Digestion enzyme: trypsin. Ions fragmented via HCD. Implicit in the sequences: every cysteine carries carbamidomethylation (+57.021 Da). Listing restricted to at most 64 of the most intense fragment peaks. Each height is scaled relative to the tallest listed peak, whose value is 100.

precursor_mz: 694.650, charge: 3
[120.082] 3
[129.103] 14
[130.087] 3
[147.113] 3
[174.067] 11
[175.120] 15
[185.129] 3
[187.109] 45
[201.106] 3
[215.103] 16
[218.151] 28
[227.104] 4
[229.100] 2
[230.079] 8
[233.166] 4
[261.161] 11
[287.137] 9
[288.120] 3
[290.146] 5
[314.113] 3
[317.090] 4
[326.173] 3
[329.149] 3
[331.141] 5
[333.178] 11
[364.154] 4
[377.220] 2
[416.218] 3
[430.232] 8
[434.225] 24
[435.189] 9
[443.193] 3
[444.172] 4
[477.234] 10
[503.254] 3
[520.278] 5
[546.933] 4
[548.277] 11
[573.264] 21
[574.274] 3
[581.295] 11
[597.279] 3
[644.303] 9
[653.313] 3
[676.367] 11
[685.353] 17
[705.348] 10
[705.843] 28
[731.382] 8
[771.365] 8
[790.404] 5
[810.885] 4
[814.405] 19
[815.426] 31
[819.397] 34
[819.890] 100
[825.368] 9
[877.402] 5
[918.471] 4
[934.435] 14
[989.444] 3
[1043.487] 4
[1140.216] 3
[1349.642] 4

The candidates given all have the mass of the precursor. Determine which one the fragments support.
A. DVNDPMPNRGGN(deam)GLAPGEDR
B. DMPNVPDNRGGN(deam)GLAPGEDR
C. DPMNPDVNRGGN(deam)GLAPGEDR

A

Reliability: 0.95
Ion assignments: 175.120 y1, 185.129 int(LA), 187.109 a2, 201.106 int(PM-CO), 215.103 b2, 229.100 int(PM), 230.079 int(ND), 287.137 y5 2+, 290.146 y2, 329.149 b3, 444.172 b4, 573.264 y5, 597.279 int(PNRGGN(deam)), 644.303 y6, 705.843 y14 2+, 771.365 y15 2+, 810.885 y16-H2O 2+, 814.405 y8, 819.890 y16 2+, 877.402 y17 2+, 934.435 y18 2+, 1043.487 y11